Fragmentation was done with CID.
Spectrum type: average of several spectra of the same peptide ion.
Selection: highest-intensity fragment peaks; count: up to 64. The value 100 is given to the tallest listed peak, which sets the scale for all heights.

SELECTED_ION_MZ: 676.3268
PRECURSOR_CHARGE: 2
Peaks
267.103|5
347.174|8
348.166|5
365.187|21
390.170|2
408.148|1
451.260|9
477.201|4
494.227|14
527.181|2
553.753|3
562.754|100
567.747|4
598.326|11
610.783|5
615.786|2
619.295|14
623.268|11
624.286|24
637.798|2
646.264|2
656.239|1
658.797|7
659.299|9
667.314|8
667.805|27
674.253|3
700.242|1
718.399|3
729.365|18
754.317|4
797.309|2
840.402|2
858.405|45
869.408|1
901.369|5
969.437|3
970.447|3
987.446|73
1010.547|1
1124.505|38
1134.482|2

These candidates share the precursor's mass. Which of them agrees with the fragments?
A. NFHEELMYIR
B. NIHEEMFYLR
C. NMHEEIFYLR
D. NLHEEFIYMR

It's B: NIHEEMFYLR. Matching the b and y ions to the spectrum gives 3 for A, 12 for B, 5 for C and 9 for D.

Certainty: 0.99
Marked peaks:
  562.75 y8++
  987.45 y7
  858.41 y6
  1124.51 y8
  667.81 p-NH3++
  365.19 b3
  729.37 y5
  619.30 y9++
  494.23 b4
  623.27 b5
  598.33 y4
  451.26 y3
  667.31 p-H2O++
  347.17 b3-H2O
  267.10 int. HE
  901.37 b7
  610.78 y9-NH3++
  477.20 b4-NH3
  553.75 y8-H2O++
  969.44 y7-H2O
  840.40 y6-H2O
  527.18 int. HEEM
  408.15 int. EMF